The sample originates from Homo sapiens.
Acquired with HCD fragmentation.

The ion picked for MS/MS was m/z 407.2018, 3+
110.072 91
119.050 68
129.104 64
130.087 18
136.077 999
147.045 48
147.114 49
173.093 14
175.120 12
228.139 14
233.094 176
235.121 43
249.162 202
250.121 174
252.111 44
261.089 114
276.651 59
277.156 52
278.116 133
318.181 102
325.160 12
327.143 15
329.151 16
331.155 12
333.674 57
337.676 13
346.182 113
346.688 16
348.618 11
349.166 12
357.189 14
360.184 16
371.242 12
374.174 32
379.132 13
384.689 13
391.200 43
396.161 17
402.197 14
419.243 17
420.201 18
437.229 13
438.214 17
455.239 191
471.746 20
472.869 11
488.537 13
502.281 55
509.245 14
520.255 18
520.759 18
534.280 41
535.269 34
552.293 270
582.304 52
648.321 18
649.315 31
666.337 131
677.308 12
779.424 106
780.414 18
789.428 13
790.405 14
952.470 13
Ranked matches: {"YNYINPHNGK": "99%"}
Backbone bonds with an ion: 7 of 9
Protein's organism: Homo sapiens
Stretches of unproven order: Y1-N2, N8-G9
Explained peaks: 136.077 Y immonium | 552.293 y5 | 249.162 int(YI-CO) | 455.239 y4 | 250.121 a2 | 278.116 b2 | 666.337 y6 | 261.089 b2-NH3 | 779.424 y7 | 318.181 y3 | 110.072 H immonium | 129.104 y1-H2O | 276.651 y5 2+ | 333.674 y6 2+ | 277.156 int(YI) | 147.114 y1 | 252.111 int(HN) | 235.121 int(PH) | 391.200 int(NYI) | 535.269 y5-NH3 | 649.315 y6-NH3 | 471.746 y8 2+ | 130.087 y1-NH3 | 520.759 y9-NH3 2+ M+1 | 520.255 y9-NH3 2+ | 438.214 y4-NH3 | 437.229 y4-H2O | 325.160 y6-NH3 2+ | 349.166 int(NPH)